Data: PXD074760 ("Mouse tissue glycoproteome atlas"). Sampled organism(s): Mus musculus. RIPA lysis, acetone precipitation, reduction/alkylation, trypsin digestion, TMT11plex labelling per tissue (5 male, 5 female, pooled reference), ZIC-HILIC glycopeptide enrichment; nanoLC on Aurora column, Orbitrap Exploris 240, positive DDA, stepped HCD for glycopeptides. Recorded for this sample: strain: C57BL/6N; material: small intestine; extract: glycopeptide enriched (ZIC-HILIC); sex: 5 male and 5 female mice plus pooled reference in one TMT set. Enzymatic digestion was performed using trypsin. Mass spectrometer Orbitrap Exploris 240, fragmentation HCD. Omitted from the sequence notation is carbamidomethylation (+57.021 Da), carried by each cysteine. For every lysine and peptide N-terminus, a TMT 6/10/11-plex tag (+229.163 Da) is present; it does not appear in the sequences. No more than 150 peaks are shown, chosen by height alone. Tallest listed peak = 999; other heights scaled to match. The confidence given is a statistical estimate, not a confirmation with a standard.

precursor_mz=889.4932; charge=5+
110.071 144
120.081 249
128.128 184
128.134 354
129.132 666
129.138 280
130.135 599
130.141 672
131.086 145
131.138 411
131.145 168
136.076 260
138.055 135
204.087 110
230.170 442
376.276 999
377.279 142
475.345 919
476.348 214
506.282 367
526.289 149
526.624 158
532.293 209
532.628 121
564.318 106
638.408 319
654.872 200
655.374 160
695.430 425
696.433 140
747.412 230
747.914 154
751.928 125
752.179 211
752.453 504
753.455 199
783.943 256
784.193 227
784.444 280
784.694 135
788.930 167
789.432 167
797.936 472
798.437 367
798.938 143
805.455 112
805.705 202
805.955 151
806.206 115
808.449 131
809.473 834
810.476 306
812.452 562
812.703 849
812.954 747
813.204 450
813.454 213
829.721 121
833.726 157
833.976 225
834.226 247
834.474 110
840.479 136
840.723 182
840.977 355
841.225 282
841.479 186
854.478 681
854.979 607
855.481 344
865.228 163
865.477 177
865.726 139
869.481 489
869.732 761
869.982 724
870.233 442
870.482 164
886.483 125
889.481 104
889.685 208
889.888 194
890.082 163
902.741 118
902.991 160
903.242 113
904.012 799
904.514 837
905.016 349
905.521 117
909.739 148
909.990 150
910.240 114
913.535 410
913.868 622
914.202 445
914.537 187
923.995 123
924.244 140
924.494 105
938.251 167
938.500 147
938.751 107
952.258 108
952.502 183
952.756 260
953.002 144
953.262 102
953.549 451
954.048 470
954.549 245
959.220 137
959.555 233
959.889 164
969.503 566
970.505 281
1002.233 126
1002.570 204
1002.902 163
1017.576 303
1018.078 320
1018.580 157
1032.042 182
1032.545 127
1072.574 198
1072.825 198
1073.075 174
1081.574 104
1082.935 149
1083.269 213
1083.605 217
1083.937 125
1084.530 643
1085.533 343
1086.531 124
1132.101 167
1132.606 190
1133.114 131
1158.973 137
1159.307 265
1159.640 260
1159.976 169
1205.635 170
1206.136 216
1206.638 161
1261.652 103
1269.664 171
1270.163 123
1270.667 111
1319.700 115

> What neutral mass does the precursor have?
Subtract 1.00728 from the m/z and multiply the result by 5: 4442.430 Da.

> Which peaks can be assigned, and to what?
376.276 = y1+; 475.345 = y2+; 638.408 = y3+; 695.430 = y4+; 752.453 = y5+; 809.473 = y6+; 969.503 = y7+; 1084.530 = y8+; 1032.042 = y14++; 1081.574 = y15++; 1132.101 = y16++; 1205.635 = y17++; 1269.664 = y18++; 506.282 = b2+; 654.872 = b7++; 747.412 = b9++; 797.936 = b10++; 854.478 = b11++; 904.012 = b12++; 953.549 = b13++; 1017.576 = b14++; 913.535 = b18+++; 959.220 = b19+++; 1002.233 = b20+++; 1158.973 = b24+++; 1072.574 = y15-H2O++; 788.930 = b10-H2O++; 889.481 = prec^5; 110.071 = immonium H; 120.081 = immonium F; 136.076 = immonium Y; 230.170 = intact tag; 128.128 = reporter; 128.134 = reporter; 129.132 = reporter; 129.138 = reporter; 130.135 = reporter; 130.141 = reporter; 131.138 = reporter; 131.145 = reporter; 377.279 = y1+ iso1; 476.348 = y2+ iso1; 655.374 = b7++ iso1; 696.433 = y4+ iso1; 747.914 = b9++ iso1; 753.455 = y5+ iso1; 789.432 = b10-H2O++ iso1; 798.437 = b10++ iso1; 798.938 = b10++ iso2; 810.476 = y6+ iso1; 854.979 = b11++ iso1; 855.481 = b11++ iso2; 889.685 = prec^5 iso1; 889.888 = prec^5 iso2; 890.082 = prec^5 iso3; 904.514 = b12++ iso1; 905.016 = b12++ iso2; 905.521 = b12++ iso3; 913.868 = b18+++ iso1; 914.202 = b18+++ iso2; 914.537 = b18+++ iso3; 954.048 = b13++ iso1; 954.549 = b13++ iso2; 959.555 = b19+++ iso1; 959.889 = b19+++ iso2; 970.505 = y7+ iso1; 1002.570 = b20+++ iso1; 1002.902 = b20+++ iso2; 1018.078 = b14++ iso1; 1018.580 = b14++ iso2; 1032.545 = y14++ iso1; 1073.075 = y15-H2O++ iso1; 1085.533 = y8+ iso1; 1086.531 = y8+ iso2; 1132.606 = y16++ iso1; 1133.114 = y16++ iso2; 1159.307 = b24+++ iso1; 1159.640 = b24+++ iso2; 1159.976 = b24+++ iso3; 1206.136 = y17++ iso1; 1206.638 = y17++ iso2; 1270.163 = y18++ iso1; 1270.667 = y18++ iso2

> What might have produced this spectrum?
FEPFSNKGQTLVVQFTVKHEQNIDCGGGYVK (0.99)